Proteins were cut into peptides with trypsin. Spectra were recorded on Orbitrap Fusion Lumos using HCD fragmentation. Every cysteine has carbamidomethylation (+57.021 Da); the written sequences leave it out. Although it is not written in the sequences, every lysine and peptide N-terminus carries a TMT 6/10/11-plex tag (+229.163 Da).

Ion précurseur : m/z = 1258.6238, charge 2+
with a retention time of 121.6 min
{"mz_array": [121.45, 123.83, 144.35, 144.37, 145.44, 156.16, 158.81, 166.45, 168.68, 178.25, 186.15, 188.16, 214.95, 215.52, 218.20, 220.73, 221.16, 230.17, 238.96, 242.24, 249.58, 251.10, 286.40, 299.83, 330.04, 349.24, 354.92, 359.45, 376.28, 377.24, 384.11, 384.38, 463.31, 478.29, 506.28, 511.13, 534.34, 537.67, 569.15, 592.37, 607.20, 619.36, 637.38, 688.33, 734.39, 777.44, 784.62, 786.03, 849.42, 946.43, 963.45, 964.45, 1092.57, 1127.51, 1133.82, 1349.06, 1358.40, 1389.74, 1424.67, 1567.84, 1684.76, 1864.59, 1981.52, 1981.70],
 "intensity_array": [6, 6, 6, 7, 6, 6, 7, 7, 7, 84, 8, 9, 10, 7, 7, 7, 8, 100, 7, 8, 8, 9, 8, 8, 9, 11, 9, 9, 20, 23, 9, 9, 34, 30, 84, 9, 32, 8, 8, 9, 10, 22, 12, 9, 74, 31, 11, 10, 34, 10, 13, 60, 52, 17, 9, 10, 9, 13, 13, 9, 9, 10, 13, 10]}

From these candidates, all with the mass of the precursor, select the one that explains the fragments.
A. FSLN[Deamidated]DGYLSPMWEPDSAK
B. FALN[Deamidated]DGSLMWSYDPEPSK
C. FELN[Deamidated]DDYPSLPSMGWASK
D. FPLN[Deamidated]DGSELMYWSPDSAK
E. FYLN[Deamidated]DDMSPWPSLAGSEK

Choice C, FELN[Deamidated]DDYPSLPSMGWASK.

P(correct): 99%
Peak labels:
* 230.17 = whole tag
* 506.28 = b2
* 734.39 = b4
* 964.45 = b6
* 1092.57 = y8
* 849.42 = b5
* 463.31 = y2
* 534.34 = y3
* 777.44 = y5
* 478.29 = a2
* 377.24 = b1
* 619.36 = b3
* 376.28 = y1
* 1127.51 = b7
* 1389.74 = y11
* 1424.67 = b10
* 349.24 = a1
* 946.43 = b6-H2O